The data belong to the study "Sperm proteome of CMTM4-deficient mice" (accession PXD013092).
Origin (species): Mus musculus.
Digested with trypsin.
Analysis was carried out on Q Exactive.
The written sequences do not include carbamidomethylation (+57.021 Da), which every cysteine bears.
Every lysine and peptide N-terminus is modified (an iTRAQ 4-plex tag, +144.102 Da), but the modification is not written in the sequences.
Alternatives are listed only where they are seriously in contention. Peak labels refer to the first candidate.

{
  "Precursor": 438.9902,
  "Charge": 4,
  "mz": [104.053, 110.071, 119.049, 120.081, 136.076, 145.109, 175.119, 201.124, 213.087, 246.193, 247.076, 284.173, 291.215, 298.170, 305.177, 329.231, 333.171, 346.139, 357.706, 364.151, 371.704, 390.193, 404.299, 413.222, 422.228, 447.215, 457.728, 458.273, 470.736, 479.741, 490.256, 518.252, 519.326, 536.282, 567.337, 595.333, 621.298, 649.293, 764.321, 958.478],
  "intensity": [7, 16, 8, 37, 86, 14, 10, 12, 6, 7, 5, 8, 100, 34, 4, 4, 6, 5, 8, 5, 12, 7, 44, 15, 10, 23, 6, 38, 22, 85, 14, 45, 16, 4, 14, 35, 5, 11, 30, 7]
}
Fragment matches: immonium H = 110.07, immonium F = 120.08, immonium Y = 136.08, cleaved tag = 145.11, y1 = 291.22, b4^2 = 298.17, b2 = 329.23, int. FTD-18 = 346.14, int. FTD = 364.15, b5^2 = 371.70, y2 = 404.30, b6-18^2 = 413.22, b6^2 = 422.23, b3 = 458.27, b7-18^2 = 470.74, b7^2 = 479.74, y3 = 519.33, b8^2 = 536.28, a4 = 567.34, b4 = 595.33, b7 = 958.48
Interpretation: ALEHFTDLYDIK (0.99)
Formula: C76[13C]6H125N17[15N]2O23; Monoisotopic mass: 1751.9338 Da; Error: -1.2 ppm; Explained intensity: 73%; Backbone bonds with an ion: 10 of 11; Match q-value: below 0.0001; Order not fixed by the main ion series: A1-L2